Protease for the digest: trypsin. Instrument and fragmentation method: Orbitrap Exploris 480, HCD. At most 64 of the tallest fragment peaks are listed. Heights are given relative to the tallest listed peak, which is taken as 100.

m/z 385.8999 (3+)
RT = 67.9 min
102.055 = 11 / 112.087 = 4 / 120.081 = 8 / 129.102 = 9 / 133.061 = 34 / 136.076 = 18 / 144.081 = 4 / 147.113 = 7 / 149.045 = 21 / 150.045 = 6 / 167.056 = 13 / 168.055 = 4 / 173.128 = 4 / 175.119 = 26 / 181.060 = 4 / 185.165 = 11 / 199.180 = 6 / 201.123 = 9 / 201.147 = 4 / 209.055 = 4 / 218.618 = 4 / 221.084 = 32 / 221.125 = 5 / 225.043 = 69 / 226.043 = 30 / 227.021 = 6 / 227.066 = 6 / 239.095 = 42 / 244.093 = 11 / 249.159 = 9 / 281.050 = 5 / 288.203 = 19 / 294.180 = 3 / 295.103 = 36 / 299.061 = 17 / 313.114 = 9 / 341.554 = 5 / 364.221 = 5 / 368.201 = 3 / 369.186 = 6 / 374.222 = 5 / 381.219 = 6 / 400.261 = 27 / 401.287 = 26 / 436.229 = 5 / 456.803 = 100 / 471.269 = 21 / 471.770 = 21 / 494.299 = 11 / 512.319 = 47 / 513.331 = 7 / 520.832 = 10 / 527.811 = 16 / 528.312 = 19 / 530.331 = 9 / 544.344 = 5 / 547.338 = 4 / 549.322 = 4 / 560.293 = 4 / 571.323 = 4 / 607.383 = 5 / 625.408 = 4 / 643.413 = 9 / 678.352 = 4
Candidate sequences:
#1 DQLRLELIR [low]
#2 DQLRLELLR [low]
Mass alone cannot separate the I and L versions.
Assigned peaks (best match): [(175.119, "y(1)"), (288.203, "y(2)"), (401.287, "y(3)"), (201.147, "y(3)^2"), (530.331, "y(4)"), (643.413, "y(5)"), (400.261, "y(6)^2"), (456.803, "y(7)^2"), (520.832, "y(8)^2"), (244.093, "b(2)"), (512.319, "y(4)-H2O"), (625.408, "y(5)-H2O"), (227.066, "b(2)-NH3"), (102.055, "Imm-E"), (112.087, "Imm-R-NH3")]